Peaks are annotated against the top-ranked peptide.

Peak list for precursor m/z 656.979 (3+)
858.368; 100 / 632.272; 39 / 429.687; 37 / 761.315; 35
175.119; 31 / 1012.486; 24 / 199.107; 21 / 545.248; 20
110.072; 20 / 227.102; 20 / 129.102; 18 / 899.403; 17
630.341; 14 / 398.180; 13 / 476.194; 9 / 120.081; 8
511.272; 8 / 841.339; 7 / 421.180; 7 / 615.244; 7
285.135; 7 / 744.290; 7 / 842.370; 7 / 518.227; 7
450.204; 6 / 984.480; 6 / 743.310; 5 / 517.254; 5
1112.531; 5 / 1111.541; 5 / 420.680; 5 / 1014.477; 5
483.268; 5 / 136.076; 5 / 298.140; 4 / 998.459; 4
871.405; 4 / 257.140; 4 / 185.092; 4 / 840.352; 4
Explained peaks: 175.119: y1+ +R, 518.227: y4+ +NND, 632.272: y5+ +N, 761.315: y6+ +E, 858.368: y7+ +P, 429.687: y7++, 511.272: b4+, 1012.486: b9+, 1111.541: b10+ +V, 615.244: y5-NH3+, 743.310: y6-H2O+, 744.290: y6-NH3+, 840.352: y7-H2O+, 841.339: y7-NH3+, 420.680: y7-H2O++, 421.180: y7-NH3++, 483.268: a4+, 199.107: internal PE-CO, 227.102: internal PE, 257.140: internal HF-CO, 285.135: internal HF, 298.140: internal PEA, 398.180: internal PYH, 545.248: internal PYHF, 110.072: Imm-H, 120.081: Imm-F, 136.076: Imm-Y
Top hit: IPYHFPEAGVPENNNDR
Certainty: near certain, 99%
Mods: none
Molecular formula: C87H125N25O28
Calculated monoisotopic mass: 1967.9126 Da
Intensity explained: 82%
Cleavages seen: 7 of 16
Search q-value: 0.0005
Neutral mass: 1967.915 Da

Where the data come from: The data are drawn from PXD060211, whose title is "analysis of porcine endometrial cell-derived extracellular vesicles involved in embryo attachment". Source organism: Sus scrofa domesticus. Conditions of this sample: strain: primary endometrial cells; material: extracellular vesicles from cell culture medium; medium: DMEM without fetal bovine serum. Protease: trypsin. Run on Q Exactive.